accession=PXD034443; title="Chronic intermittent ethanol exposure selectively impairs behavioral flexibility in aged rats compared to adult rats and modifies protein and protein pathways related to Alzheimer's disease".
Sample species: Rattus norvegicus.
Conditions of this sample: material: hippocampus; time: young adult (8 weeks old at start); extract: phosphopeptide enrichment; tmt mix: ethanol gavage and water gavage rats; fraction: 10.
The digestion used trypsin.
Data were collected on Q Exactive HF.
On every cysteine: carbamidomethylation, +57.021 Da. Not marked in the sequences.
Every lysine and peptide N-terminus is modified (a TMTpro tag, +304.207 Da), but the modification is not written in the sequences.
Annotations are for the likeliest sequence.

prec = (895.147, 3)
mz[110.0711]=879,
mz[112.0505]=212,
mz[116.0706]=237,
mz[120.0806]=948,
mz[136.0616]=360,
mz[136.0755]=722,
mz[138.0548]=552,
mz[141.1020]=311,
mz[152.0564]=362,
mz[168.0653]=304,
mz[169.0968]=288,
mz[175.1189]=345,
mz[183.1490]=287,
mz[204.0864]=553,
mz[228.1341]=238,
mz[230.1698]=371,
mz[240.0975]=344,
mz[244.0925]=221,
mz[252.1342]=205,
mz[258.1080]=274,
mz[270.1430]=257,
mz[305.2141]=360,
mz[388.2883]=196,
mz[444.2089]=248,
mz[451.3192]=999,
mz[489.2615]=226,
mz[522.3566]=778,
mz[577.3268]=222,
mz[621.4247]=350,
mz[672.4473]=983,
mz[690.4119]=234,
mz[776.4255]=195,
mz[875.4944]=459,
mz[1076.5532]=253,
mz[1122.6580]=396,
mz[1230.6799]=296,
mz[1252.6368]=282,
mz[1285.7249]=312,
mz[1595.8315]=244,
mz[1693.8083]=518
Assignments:
* 116.0706 = y1
* 305.2141 = whole tag
* 444.2089 = y5
* 776.4255 = b4
* 875.4944 = b5
* 1230.6799 = b8
Plausible peptides:
1. EVGWVQQVPNTTTLPATLPSSGP 0.60
Observed mass: 2682.419 Da